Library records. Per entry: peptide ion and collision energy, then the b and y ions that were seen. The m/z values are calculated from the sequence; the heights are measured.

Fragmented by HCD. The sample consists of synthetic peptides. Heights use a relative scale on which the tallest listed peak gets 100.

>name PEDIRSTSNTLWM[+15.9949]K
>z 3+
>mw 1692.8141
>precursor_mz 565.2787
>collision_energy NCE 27
# m/z  Height %  assignment
147.113  16  y1+
227.103  29  b2+
294.148  21  y2+
297.159  1  y4++
306.161  3  b5++
342.130  26  b3+
347.683  3  y5++
349.677  2  b6++
400.201  7  b7++
443.717  6  b8++
448.221  1  y7++
480.228  21  y3+
500.738  11  b9++
542.261  23  y9++
551.262  30  b10++
593.312  12  y4+
607.804  14  b11++
620.311  7  y10++
676.853  59  y11++
694.359  25  y5+
698.347  1  b6+
700.844  11  b12++
734.367  95  y12++
774.362  6  b13++
798.888  100  y13++
799.394  81  b7+
808.402  5  y6+
886.427  3  b8+
895.434  3  y7+
996.482  1  y8+
1000.469  5  b9+
1083.514  3  y9+
1101.517  7  b10+
1214.601  10  b11+
1400.680  1  b12+

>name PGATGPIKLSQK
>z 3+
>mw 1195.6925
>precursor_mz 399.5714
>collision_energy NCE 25
# m/z  Height %  assignment
147.113  21  y1+
155.081  15  b2+
226.119  7  b3+
275.171  3  y2+
302.195  7  y5++
327.166  3  b4+
361.713  4  b8++
362.203  12  y3+
384.188  26  b5+
435.774  11  y8++
475.287  26  y4+
481.241  6  b6+
486.298  15  y9++
521.816  15  y10++
550.327  100  y11++
594.325  13  b7+
603.382  19  y5+
813.519  6  y7+
870.541  4  y8+

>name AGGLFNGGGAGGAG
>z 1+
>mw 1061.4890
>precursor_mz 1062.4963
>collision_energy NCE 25
# m/z  Height %  assignment
261.119  6  y4+
389.178  12  y6+
446.199  13  y7+
503.221  62  y8+
560.283  27  b6+
617.264  74  y9+
674.326  12  b8+
731.347  18  b9+
764.332  49  y10+
802.384  76  b10+
859.406  36  b11+
916.427  40  b12+
934.438  20  y12+
987.464  100  b13+